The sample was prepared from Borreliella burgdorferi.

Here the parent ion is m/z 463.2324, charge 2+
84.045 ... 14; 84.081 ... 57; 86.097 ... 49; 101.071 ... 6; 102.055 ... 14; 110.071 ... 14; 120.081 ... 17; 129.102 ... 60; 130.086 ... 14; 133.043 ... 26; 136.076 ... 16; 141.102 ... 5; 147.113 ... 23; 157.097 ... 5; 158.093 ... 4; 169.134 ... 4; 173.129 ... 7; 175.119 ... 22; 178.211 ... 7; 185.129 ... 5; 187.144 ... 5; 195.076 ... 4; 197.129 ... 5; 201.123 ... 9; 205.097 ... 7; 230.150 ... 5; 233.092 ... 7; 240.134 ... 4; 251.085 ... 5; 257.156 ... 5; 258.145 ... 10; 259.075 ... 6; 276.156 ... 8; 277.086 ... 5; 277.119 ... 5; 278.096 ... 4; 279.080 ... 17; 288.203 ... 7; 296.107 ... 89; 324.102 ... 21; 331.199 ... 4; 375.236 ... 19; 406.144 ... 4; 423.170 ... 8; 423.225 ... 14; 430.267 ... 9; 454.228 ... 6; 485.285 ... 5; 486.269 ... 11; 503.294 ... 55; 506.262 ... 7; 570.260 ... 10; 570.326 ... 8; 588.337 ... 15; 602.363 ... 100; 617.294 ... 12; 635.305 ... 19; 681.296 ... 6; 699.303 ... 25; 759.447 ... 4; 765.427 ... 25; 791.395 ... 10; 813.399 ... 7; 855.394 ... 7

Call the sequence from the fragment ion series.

Charge 2+ and m/z 463.2324 put the neutral mass of the precursor at 924.450 Da.

y series, reading in from the C-terminus, initial value water plus a proton (19.018):
y1 175.119: +156.101 = R
y2 288.203: +113.084 = L/I
y3 375.236: +87.033 = S
y4 503.294: +128.058 = Q
y5 602.363: +99.069 = V
y6 765.427: +163.064 = Y
Spacing between the final y ion and MH+: 160.03 = C(+57.02)

b series, read from the N-terminus, beginning at a proton (1.007):
b2 324.102: +323.095 = maybe C(+57.02) + Y; order not shown
b3 423.170: +99.068 = V

matched_peptide = C[Carbamidomethyl]YVQSLR; calculated_mass = 924.449 Da. The masses do not tell L from I, so that choice is not read from the ladders.

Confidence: firm
Ion assignments: 175.119 [y1] | 288.203 [y2] | 375.236 [y3] | 503.294 [y4] | 602.363 [y5] | 765.427 [y6] | 324.102 [b2] | 423.170 [b3] | 158.093 [y1-NH3] | 485.285 [y4-H2O] | 486.269 [y4-NH3] | 133.043 [a1] | 296.107 [a2] | 454.228 [p-H2O(2+)] | 173.129 [int(SL-CO)] | 201.123 [int(SL)] | 84.045 [Imm-Q-NH3] | 86.097 [Imm-L/I] | 101.071 [Imm-Q] | 136.076 [Imm-Y]